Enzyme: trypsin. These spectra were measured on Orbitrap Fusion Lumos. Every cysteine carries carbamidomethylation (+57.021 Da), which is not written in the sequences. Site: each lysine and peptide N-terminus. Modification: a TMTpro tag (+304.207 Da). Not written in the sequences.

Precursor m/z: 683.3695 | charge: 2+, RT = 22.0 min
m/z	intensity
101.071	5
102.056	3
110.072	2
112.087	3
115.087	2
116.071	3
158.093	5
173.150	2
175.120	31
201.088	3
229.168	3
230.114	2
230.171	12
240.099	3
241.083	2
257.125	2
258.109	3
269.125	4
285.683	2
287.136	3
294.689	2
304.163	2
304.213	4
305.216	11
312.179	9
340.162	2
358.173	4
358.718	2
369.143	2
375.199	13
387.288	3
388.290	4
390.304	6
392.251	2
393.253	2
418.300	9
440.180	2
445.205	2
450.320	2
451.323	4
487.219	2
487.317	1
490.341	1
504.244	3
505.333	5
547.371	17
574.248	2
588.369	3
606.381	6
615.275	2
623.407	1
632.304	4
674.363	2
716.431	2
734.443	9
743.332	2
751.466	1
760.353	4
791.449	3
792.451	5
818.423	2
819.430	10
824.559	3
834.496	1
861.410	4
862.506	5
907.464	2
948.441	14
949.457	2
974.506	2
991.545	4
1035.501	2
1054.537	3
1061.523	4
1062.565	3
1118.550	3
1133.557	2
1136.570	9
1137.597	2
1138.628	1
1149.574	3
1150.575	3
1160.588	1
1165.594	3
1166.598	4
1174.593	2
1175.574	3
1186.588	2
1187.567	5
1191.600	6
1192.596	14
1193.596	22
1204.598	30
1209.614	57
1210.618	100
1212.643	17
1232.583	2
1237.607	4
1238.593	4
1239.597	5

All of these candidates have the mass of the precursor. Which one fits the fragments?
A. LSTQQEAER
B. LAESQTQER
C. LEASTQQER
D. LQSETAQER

Select A (LSTQQEAER).

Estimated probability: 99%
Matched peaks:
mz,ion
175.120,y1
304.163,y2
375.199,y3
504.244,y4
632.304,y5
760.353,y6
861.410,y7
948.441,y8
418.300,b1
505.333,b2
606.381,b3
734.443,b4
862.506,b5
991.545,b6
158.093,y1-NH3
287.136,y2-NH3
358.173,y3-NH3
487.219,y4-NH3
615.275,y5-NH3
743.332,y6-NH3
487.317,b2-H2O
588.369,b3-H2O
716.431,b4-H2O
974.506,b6-NH3
1174.593,b8-NH3
390.304,a1
674.363,precursor-H2O(2+)
445.205,int(STQQ)
101.071,Imm-Q
102.056,Imm-E
112.087,Imm-R-NH3
305.216,cleaved tag